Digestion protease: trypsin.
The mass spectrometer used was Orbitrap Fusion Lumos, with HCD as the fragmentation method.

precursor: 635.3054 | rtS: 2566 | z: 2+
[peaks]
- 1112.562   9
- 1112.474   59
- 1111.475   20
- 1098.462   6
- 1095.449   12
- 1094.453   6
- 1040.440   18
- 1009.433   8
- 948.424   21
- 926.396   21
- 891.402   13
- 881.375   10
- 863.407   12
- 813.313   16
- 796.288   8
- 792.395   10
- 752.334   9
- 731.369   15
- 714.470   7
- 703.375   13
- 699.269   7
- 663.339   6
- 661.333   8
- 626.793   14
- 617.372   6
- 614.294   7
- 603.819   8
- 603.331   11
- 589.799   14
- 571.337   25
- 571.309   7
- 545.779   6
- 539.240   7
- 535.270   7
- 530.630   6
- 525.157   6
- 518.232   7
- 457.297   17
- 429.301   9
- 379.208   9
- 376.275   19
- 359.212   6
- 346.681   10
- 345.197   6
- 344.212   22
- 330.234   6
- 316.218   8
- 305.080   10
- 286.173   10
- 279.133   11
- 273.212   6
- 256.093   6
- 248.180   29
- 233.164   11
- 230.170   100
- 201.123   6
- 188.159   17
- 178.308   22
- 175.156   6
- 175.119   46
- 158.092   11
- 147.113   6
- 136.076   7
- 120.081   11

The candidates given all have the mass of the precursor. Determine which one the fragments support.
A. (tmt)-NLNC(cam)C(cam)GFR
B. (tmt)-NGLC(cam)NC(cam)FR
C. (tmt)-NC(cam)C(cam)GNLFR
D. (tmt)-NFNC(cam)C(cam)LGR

A, namely (tmt)-NLNC(cam)C(cam)GFR.

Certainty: 99%
Ion assignments:
| m/z | ion |
|---|---|
| 120.081 | imm. F |
| 158.092 | y1-NH3 |
| 175.119 | y1 |
| 230.170 | cleaved tag |
| 316.218 | a1 |
| 344.212 | b1 |
| 379.208 | y3 |
| 429.301 | a2 |
| 457.297 | b2 |
| 525.157 | int. C(cam)C(cam)GF |
| 539.240 | y4 |
| 571.337 | b3 |
| 626.793 | precursor-NH3 2+ |
| 699.269 | y5 |
| 703.375 | a4 |
| 731.369 | b4 |
| 796.288 | y6-NH3 |
| 813.313 | y6 |
| 863.407 | a5 |
| 891.402 | b5 |
| 926.396 | y7 |
| 948.424 | b6 |